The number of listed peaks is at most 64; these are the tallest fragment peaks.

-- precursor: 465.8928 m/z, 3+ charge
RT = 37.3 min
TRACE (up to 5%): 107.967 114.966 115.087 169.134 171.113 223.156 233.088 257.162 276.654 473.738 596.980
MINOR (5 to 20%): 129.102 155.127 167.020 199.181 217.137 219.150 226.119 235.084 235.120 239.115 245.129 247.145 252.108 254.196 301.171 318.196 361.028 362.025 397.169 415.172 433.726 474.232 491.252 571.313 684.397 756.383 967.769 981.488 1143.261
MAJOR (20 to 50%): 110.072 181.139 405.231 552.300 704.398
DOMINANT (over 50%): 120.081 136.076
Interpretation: YNHPQGFFSHR[Label:13C(6)]
Probability: 0.99
Modifications: a heavy SILAC label on R11; Theoretical neutral mass: 1394.6575 Da; Matched intensity: 65%; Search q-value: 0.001; Source protein: THO complex subunit 5 (THOC5, Q13769); Residues: 673-683; Measured neutral mass: 1394.657 Da; Order taken from the database: Y1-H3, P4-Q5, G6-F7
Peak assignments: {"y1": 181.139, "y2": 318.196, "y3": 405.231, "y4": 552.300, "y4^2": 276.654, "y6": 756.383, "y8": 981.488, "y8^2": 491.252, "b3": 415.172, "y2-NH3": 301.171, "y7-H2O^2": 433.726, "b3-H2O": 397.169, "internal PQ": 226.119, "internal HP": 235.120, "internal NH": 252.108, "immonium H": 110.072, "immonium F": 120.081, "immonium Y": 136.076}

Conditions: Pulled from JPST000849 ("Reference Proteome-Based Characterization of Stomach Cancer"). Sample source (organism): Homo sapiens. Proteolysis was carried out with trypsin. Acquisition details: instrument Q Exactive, fragmentation HCD.